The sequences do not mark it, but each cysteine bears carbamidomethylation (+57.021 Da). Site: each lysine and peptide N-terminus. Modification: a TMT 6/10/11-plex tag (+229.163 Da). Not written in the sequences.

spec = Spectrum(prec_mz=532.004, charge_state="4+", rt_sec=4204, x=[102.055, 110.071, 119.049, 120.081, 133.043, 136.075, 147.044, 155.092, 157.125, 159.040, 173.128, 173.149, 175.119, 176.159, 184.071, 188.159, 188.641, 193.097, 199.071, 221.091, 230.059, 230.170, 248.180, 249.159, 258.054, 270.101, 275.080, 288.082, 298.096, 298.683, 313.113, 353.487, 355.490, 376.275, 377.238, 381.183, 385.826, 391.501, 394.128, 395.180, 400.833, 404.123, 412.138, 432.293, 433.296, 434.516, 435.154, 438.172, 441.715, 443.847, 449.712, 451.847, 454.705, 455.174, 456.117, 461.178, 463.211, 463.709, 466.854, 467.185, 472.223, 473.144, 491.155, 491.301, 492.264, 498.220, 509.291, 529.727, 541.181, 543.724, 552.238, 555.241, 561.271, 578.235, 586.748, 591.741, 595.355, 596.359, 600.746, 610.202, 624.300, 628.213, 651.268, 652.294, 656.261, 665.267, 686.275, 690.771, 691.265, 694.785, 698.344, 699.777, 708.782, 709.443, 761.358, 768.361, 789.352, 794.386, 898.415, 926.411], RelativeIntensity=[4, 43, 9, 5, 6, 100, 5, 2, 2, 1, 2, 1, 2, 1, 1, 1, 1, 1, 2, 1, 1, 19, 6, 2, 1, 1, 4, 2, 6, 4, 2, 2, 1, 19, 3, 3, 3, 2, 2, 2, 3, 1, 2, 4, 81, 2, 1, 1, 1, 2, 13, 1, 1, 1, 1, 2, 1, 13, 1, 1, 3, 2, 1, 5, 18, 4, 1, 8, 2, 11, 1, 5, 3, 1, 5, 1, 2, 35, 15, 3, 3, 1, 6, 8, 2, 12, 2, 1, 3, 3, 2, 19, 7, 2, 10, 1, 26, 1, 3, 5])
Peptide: FDCHHCNESLYGK (confident)
Calculated monoisotopic mass: 2123.9923 Da; Protein match: Four and a half LIM domains protein 2 (Fhl2, O70433); Residues: 5-17
Peak annotations: immonium Y at 136.075, y2 at 433.296, immonium H at 110.071, y3 at 596.359, b4 at 789.352, y1 at 376.275, b9-H2O++ at 699.777, intact tag at 230.170, b2 at 492.264, b7++ at 600.746, b5++ at 463.709, b8++ at 665.267, b6++ at 543.724, a4 at 761.358, b3 at 652.294, b9++ at 708.782, internal-CH at 298.096, immonium C(cam) at 133.043, b5 at 926.411, immonium F at 120.081, internal-CN at 275.080, y3++ at 298.683, immonium E at 102.055, b7+++ at 400.833, a5 at 898.415, a3 at 624.300, b1 at 377.238, y4 at 709.443, internal-HCN at 412.138, b8+++ at 443.847, b8-H2O++ at 656.261, internal-HCNE at 541.181, b4++ at 395.180, internal-CNE at 404.123, internal-YG at 221.091, internal-YG-CO at 193.097, internal-CHH at 435.154, internal-CH-CO at 270.101, b7-H2O++ at 591.741, internal-CNES at 491.155, y1++ at 188.641, b5-H2O++ at 454.705

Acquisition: Sample source (organism): Mus musculus. Sample conditions: material: primary lung fibroblasts; tmt channels: control, hypoosmotic, hyperosmotic, low temperature, high temperature (duplicates) mixed in one run. Digestion of the proteins employed trypsin. The fragmentation method was HCD, and the measurements were made on Q Exactive.